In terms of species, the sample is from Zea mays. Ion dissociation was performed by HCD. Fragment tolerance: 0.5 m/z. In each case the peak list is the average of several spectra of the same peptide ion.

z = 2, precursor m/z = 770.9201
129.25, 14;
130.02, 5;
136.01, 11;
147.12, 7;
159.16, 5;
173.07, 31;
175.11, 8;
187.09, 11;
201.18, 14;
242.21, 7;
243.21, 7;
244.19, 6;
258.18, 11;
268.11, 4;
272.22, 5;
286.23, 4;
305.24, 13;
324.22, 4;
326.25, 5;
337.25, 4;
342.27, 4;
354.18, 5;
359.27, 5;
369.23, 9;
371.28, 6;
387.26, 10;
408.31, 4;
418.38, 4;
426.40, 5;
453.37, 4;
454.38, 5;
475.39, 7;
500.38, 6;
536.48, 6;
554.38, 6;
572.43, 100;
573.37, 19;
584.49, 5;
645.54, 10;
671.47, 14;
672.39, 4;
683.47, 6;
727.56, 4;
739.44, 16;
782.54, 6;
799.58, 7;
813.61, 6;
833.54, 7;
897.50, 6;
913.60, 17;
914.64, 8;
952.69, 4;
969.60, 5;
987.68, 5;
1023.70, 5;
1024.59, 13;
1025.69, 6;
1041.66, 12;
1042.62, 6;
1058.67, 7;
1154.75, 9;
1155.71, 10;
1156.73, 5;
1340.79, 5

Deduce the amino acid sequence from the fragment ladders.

The precursor at m/z 770.9201, charge 2+, has a neutral mass of 1539.826 Da.

The y series is read from the C-terminus and starts from water plus a proton (19.018):
y1 147.12: +128.10 = K/Q
y3 305.24: +158.12 = a gap that could be A + S, or G + T
y4 418.38: +113.14 = L/I
y5 475.39: +57.01 = G
y6 572.43: +97.04 = P
y7 671.47: +99.04 = V
y8 799.58: +128.11 = K/Q
y9 913.60: +114.02 = N
y10 1041.66: +128.06 = K/Q
y11 1154.75: +113.09 = L/I
y(n) 1340.79: +186.04 = a gap that could be W, or A + D, or E + G, or S + V
Step from the last y ion to MH+: 200.04 = a gap that could be A + E, or C + P, or L/I + S, or T + V

From a start of one proton (1.007), the b ions read from the N-terminal end:
b2 201.18: +200.17 = a gap that could be A + E, or C + P, or L/I + S, or T + V
b3 258.18: +57.00 = G
b4 387.26: +129.08 = E
b5 500.38: +113.12 = L/I
b(n) 969.60: +469.22 = a stretch that the mass alone does not identify

The steps fix [200.17 Da]GEL(K/Q)N(K/Q)VPGL[158.12 Da](K/Q), where a mass stands for residues that they leave open. Mass does not tell L from I, so L stands for either.

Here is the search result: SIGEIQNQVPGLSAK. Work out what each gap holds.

- SI: calculated 200.116, observed 200.17
- SA: calculated 158.069, observed 158.12
Its calculated mass is 1539.826 Da, and the precursor gives 1539.826.

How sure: 99%
What each peak is: 129.25 is y1-H2O; 147.12 is y1; 173.07 is a2; 201.18 is b2; 258.18 is b3; 305.24 is y3; 359.27 is a4; 369.23 is b4-H2O; 387.26 is b4; 418.38 is y4; 475.39 is y5; 500.38 is b5; 554.38 is y6-H2O; 572.43 is y6; 573.37 is y6 iso1; 671.47 is y7; 672.39 is y7 iso1; 727.56 is y14 2+; 782.54 is y8-NH3; 799.58 is y8; 913.60 is y9; 914.64 is y9 iso1; 969.60 is b9; 1023.70 is y10-H2O; 1024.59 is y10-NH3; 1025.69 is y10-NH3 iso1; 1041.66 is y10; 1042.62 is y10 iso1; 1154.75 is y11; 1340.79 is y13